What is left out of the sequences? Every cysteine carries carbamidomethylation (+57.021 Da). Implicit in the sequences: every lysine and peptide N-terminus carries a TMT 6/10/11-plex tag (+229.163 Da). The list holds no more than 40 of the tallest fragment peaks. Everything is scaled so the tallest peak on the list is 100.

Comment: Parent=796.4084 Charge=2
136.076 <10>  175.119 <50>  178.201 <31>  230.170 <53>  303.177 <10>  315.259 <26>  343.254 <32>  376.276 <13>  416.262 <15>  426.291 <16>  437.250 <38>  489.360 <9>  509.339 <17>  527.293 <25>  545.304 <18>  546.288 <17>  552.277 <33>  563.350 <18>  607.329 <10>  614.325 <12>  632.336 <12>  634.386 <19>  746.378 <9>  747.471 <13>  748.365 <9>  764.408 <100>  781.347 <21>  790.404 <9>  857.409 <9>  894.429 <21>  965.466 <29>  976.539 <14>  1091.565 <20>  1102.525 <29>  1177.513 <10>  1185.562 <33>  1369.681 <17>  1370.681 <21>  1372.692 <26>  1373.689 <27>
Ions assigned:
175.12  y1 +R
437.25  y3 +YV
552.28  y4 +D
781.35  y7 +GGD
894.43  y8 +I
965.47  y9 +A
1102.53  y10 +H
343.25  b1 +L
1185.56  y11-64
426.29  b2-64
563.35  b3-64
634.39  b4-64
747.47  b5-64
976.54  b8-64
1091.57  b9-64
315.26  a1
764.41  precursor-64(2+)
136.08  imm(Y)
230.17  tag ion
Best hit: LM(ox)HAIGGDDYVR (confidence 0.99)
Mods: oxidation on M2
Calculated mass: 1590.8027 Da
Bond coverage: 8 of 11
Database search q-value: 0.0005
Organism: Mus musculus

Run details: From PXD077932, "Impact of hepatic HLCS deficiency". The sample material stems from Mus musculus. Sample conditions: run type: fraction series; material: liver; genotype: Hlcs floxed; time: 24 h fasted; tmt mix: eGFP-injected control and iCre-injected Hlcs liver knockout; fraction: 14. Digestion of the proteins employed trypsin. Note that the data were acquired on Orbitrap Fusion Lumos with HCD fragmentation.